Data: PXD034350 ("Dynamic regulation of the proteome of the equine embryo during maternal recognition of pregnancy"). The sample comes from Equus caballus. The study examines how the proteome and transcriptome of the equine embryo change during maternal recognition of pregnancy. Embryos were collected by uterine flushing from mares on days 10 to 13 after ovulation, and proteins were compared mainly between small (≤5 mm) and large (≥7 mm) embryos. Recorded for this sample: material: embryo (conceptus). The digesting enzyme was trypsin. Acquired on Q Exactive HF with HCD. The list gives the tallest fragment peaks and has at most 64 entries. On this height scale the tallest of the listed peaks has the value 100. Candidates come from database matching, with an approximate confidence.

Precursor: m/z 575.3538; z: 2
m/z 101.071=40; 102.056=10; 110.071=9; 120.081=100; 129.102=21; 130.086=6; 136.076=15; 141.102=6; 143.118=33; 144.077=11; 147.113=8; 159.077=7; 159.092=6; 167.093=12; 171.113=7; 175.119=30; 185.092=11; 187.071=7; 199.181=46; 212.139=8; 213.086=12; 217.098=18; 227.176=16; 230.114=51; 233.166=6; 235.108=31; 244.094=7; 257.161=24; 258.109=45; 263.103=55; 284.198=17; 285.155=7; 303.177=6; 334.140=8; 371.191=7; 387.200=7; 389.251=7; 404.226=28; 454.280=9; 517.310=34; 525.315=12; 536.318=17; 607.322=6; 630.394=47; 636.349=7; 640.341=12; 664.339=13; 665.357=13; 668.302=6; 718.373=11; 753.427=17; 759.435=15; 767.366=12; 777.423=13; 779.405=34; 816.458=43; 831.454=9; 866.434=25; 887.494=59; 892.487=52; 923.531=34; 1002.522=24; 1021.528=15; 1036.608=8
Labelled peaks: {"a_2": 199.181, "y_8": 923.531, "y_1-H2O": 129.102, "b_3": 284.198, "y_6": 753.427, "b_2": 227.176, "y_4": 525.315, "y_5": 640.341, "y_3": 454.280, "immonium H": 110.071, "y_9": 1036.608, "y_1": 147.113, "y_1-NH3": 130.086}
Candidate sequences:
1. ILGLLDAH[Carbamidomethyl]LK - more likely than not
Precursor neutral mass: 1148.693 Da